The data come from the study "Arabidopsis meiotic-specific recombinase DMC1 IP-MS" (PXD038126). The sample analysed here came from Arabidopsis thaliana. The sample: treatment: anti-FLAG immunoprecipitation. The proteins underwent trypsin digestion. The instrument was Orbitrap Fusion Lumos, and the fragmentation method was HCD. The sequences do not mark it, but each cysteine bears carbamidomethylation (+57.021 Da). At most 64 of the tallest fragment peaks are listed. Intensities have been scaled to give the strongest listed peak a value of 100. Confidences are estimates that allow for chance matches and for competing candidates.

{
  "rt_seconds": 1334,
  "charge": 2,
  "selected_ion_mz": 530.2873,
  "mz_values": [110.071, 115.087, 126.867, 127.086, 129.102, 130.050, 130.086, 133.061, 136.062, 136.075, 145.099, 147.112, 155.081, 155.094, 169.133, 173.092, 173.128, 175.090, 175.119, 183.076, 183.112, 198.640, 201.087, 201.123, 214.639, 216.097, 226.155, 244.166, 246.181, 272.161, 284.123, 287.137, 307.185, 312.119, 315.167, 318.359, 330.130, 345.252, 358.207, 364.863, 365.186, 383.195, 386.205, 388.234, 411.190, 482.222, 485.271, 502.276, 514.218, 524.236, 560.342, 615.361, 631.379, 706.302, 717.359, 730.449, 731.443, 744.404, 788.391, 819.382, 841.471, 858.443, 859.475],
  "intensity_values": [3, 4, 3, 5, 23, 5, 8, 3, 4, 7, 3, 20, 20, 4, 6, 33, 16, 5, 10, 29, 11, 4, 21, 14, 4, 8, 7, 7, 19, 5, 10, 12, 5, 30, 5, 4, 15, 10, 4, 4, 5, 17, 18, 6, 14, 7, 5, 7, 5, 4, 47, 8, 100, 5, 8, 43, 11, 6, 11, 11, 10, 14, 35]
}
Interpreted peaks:
y1-H2O 129.102
y1-NH3 130.086
y1 147.112
a2 173.092
b2-H2O 183.076
b2 201.087
internal SQ 216.097
y2 246.181
y5-NH3++ 272.161
internal ASQ 287.137
y6-H2O++ 307.185
b3-H2O 312.119
internal SQV 315.167
b3 330.130
y3 345.252
internal VASQ 386.205
b4-H2O 411.190
b5-H2O 482.222
y5 560.342
y6 631.379
y7 730.449
y8-H2O 841.471
y8 859.475
Candidate: EAEVASQVVK
Estimated confidence: 0.99
Chemical formula: C45H78N12O17
Theoretical neutral mass: 1058.5608 Da
Precursor error: -0.7 ppm
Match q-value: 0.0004
Precursor neutral mass: 1058.560 Da
Order not fixed by the main ion series: E1-A2, S6-Q7